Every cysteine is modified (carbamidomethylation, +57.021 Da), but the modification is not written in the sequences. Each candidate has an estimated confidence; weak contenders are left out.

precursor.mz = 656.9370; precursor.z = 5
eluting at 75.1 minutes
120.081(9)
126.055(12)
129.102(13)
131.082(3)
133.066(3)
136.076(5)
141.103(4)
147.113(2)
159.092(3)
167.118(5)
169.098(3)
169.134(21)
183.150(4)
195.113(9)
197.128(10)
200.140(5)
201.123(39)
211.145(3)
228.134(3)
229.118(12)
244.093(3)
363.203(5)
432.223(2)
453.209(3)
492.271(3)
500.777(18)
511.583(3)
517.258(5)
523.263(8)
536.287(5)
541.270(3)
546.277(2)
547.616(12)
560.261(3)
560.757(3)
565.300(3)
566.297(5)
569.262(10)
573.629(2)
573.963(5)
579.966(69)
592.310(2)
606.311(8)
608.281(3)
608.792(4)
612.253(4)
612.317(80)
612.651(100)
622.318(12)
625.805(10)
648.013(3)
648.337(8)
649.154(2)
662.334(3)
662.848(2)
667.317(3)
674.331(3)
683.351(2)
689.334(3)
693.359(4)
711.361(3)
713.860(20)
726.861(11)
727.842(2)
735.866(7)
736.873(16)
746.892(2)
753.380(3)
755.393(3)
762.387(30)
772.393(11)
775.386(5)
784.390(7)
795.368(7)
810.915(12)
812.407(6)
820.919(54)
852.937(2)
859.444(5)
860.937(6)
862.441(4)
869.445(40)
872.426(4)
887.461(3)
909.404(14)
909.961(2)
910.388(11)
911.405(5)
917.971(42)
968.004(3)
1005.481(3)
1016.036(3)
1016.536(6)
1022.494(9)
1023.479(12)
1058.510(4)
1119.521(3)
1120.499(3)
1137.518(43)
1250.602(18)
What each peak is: internal PA-CO = 141.103 | internal PP-CO = 167.118 | internal PA = 169.098 | internal PV-CO = 169.134 | internal IP-CO = 183.150 | internal PP = 195.113 | internal PV = 197.128 | internal AK = 200.140 | a2 = 201.123 | internal IP = 211.145 | internal LN = 228.134 | b2 = 229.118 | internal QD = 244.093 | internal PPPA = 363.203 | y8(2+) = 500.777 | y15(3+) = 547.616 | b10-H2O(2+) = 560.261 | y9(2+) = 565.300 | b10(2+) = 569.262 | y16(3+) = 579.966 | y17(3+) = 612.317 | y17(3+) 13C = 612.651 | y10(2+) = 622.318 | b11(2+) = 625.805 | b12(2+) = 674.331 | y12(2+) = 693.359 | y13(2+) = 736.873 | b14(2+) = 772.393 | b7 = 795.368 | b15-NH3(2+) = 812.407 | b15(2+) = 820.919 | b16-NH3(2+) = 860.937 | b16(2+) = 869.445 | b8 = 910.388 | y17(2+) = 917.971 | y19(2+) = 1016.036 | y19(2+) 13C = 1016.536 | b9 = 1023.479 | b10-NH3 = 1120.499 | b10 = 1137.518 | b11 = 1250.602
Proposed peptide: DLSDVHQDLNIPVPPPASAANEPNAKRQRM
Confidence: 99%
Modifications: none | Calculated monoisotopic mass: 3279.6419 Da | Bond coverage: 16 of 29 | Protein: Proteasome activator complex subunit 3 isoform X1 (LOC113498463, A0A7E5W0X8) | Neutral mass: 3279.649 Da | Order not fixed by the main ion series: D1-L2, S3-Q7, P23-M30

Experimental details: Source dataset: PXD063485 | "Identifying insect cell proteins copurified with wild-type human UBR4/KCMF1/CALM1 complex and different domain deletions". Organism of origin: Trichoplusia ni. Sample conditions: strain: High Five cells; material: purified recombinant human UBR4/KCMF1/CALM1 complex with copurified insect proteins; extract: HisTrap affinity and size-exclusion purification. Digestion protease: Asp-N. MS/MS on Orbitrap Exploris 480, fragmentation by HCD.